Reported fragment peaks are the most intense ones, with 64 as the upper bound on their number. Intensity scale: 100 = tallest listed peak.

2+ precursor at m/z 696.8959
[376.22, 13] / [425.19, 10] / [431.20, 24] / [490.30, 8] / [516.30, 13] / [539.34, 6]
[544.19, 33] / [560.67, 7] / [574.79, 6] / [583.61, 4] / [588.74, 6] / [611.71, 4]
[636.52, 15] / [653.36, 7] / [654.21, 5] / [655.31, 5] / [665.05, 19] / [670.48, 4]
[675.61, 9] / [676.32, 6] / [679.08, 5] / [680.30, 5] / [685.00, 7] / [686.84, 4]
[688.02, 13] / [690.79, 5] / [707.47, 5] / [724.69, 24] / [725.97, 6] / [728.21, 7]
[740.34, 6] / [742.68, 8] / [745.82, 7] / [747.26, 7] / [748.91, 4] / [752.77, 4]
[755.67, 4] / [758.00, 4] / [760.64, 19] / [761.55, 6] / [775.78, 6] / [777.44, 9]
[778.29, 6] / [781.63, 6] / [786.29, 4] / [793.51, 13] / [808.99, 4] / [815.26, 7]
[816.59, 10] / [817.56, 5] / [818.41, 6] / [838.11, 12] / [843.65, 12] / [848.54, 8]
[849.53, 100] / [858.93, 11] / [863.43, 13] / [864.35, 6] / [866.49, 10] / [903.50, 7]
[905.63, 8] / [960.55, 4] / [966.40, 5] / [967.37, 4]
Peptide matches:
1. LMWIPVYGGK(tmt), 99%
Modifications: a TMT 6/10/11-plex tag on K10
Share of listed intensity explained: 38%
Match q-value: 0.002
Protein: Collagen alpha-1(XIV) chain (COL14A1, Q05707)
Precursor neutral mass: 1391.777 Da
Marked peaks: y1+ = 376.22, y6++ = 425.19, b3+ = 431.20, y3+ = 490.30, a4+ = 516.30, b4+ = 544.19, y4+ = 653.36, prec-H2O++ = 688.02, b6+ = 740.34, y6+ = 849.53, b7+ = 903.50, b8+ = 960.55

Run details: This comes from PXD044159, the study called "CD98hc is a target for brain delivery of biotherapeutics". Sample organism: Homo sapiens. Proteolytic enzyme: trypsin. Mass spectrometer: Orbitrap Fusion. Fragmentation method: CID. Fragment tolerance: 0.5 m/z.